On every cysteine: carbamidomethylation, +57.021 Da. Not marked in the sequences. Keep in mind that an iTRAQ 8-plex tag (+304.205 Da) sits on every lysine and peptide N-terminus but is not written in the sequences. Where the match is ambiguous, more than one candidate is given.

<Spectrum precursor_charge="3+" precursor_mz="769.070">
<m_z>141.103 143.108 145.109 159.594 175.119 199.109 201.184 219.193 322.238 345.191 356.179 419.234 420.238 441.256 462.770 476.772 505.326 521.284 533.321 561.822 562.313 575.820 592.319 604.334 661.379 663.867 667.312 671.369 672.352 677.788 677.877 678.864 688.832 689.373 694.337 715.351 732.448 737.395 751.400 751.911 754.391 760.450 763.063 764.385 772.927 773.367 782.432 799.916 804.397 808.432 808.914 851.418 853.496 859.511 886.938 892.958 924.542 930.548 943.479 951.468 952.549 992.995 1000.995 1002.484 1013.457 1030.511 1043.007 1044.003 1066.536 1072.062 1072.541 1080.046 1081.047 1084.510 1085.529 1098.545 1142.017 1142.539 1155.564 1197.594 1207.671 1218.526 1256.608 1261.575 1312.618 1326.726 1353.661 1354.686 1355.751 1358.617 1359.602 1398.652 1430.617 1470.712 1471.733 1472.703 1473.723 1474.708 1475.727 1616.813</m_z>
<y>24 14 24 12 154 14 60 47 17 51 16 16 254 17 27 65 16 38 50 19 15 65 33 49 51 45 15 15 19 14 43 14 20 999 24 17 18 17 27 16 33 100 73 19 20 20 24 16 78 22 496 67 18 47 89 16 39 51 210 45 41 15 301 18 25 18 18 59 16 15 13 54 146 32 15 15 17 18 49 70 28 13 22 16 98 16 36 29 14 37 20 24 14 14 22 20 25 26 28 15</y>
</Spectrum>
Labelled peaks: nothing assigned
Best match: no confident match
Measured neutral mass: 2304.188 Da

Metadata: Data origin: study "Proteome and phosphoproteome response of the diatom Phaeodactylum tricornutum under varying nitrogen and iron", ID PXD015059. The material is from Phaeodactylum tricornutum. Sample conditions: material: cells. Peptides were generated by digestion with trypsin. Instrument | LTQ Orbitrap Velos.